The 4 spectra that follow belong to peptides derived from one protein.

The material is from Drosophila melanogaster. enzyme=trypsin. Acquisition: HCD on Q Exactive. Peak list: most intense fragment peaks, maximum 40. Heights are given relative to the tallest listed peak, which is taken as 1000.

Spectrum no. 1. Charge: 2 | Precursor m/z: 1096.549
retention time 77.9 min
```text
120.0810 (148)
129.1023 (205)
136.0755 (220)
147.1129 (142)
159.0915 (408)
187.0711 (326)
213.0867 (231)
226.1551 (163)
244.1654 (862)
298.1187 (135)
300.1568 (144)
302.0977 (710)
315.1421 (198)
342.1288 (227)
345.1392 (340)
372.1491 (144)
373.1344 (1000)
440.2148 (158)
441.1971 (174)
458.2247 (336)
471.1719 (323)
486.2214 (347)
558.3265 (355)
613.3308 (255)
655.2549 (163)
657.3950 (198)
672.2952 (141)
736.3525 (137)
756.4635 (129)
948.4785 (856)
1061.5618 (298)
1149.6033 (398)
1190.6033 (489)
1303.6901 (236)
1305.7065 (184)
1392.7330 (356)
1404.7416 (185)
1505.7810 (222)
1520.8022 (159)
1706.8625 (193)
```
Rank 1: GEN[Deamidated]AIWQSGVTYEVVSNIPK
Estimated confidence: high, 99%
Ions assigned:
* 129.10 = y1-H2O
* 136.08 = Imm-Y
* 147.11 = y1
* 159.09 = Imm-W
* 187.07 = b2
* 226.16 = y2-H2O
* 244.17 = y2
* 300.16 = N[Deamidated]AI internal
* 302.10 = b3
* 315.14 = WQ internal
* 345.14 = a4
* 373.13 = b4
* 458.22 = a5
* 486.22 = b5
* 558.33 = y5
* 657.40 = y6
* 672.30 = b6
* 756.46 = y7
* 1149.60 = y10
* 1305.71 = y12
* 1392.73 = y13
* 1520.80 = y14
* 1706.86 = y15

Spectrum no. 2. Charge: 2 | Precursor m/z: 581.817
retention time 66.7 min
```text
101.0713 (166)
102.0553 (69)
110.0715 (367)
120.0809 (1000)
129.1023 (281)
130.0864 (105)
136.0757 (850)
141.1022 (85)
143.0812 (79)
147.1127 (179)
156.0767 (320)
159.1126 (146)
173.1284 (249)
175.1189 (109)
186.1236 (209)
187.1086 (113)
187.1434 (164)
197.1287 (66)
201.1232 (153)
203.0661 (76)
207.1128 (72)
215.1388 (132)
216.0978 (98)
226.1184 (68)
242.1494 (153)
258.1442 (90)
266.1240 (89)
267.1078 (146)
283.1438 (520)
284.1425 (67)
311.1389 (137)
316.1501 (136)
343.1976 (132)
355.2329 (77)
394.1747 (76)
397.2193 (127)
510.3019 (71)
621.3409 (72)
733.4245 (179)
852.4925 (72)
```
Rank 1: FYTLQILQH
Estimated confidence: high, 98%
Ions assigned:
* 101.07 = Imm-Q
* 110.07 = Imm-H
* 120.08 = Imm-F
* 136.08 = Imm-Y
* 156.08 = y1
* 187.14 = TL-CO internal
* 197.13 = TL-H2O internal
* 215.14 = TL internal
* 242.15 = LQ internal
* 266.12 = y2-H2O
* 267.11 = y2-NH3
* 283.14 = a2
* 311.14 = b2
* 343.20 = TLQ internal
* 355.23 = LQI internal
* 394.17 = b3-H2O
* 397.22 = y3
* 510.30 = y4
* 621.34 = y5-NH3
* 852.49 = y7

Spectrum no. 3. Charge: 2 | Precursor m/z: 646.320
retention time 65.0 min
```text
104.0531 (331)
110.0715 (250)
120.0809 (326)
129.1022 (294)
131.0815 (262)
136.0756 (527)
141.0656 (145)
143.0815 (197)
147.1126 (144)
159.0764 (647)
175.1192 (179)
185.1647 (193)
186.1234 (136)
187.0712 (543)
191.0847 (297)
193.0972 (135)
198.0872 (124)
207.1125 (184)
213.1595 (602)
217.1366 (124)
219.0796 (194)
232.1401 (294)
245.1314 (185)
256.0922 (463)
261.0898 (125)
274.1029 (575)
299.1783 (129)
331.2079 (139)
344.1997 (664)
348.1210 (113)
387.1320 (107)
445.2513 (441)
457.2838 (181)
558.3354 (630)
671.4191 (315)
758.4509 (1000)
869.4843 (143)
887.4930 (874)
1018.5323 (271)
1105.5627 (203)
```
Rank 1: DASMESLLNVGR
Estimated confidence: high, 99%
Ions assigned:
* 104.05 = Imm-M
* 159.08 = a2
* 175.12 = y1
* 187.07 = b2
* 191.08 = SM-CO internal
* 219.08 = SM internal
* 232.14 = y2
* 256.09 = b3-H2O
* 261.09 = ME internal
* 274.10 = b3
* 331.21 = y3
* 348.12 = SME internal
* 387.13 = b4-H2O
* 445.25 = y4
* 558.34 = y5
* 671.42 = y6
* 758.45 = y7
* 869.48 = y8-H2O
* 887.49 = y8
* 1018.53 = y9
* 1105.56 = y10

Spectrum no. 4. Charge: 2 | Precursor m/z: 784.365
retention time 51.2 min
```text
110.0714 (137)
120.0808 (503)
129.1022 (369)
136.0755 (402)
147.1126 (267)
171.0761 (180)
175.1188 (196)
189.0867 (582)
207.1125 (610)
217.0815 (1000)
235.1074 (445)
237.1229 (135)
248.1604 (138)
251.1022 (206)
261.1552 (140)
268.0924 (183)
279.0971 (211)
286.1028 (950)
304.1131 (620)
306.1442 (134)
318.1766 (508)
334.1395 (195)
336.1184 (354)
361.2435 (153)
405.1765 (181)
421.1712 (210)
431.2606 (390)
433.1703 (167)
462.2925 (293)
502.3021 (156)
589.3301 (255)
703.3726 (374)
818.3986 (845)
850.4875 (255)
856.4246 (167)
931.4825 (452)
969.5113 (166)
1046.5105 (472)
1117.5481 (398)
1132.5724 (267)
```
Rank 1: SESFADLN[Deamidated]NSALGNK
Estimated confidence: fairly high, 95%
Ions assigned:
* 120.08 = Imm-F
* 129.10 = y1-H2O
* 147.11 = y1
* 189.09 = a2
* 207.11 = SF-CO internal
* 217.08 = b2
* 235.11 = SF internal
* 261.16 = y2
* 286.10 = b3-H2O
* 304.11 = b3
* 306.14 = SFA internal
* 318.18 = y3
* 334.14 = FAD internal
* 421.17 = SFAD internal
* 431.26 = y4
* 433.17 = b4-H2O
* 502.30 = y5
* 589.33 = y6
* 703.37 = y7
* 818.40 = y8
* 931.48 = y9
* 1046.51 = y10
* 1117.55 = y11

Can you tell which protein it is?
Kinesin heavy chain 73, isoform E (Khc-73, A0A0B4KFR5).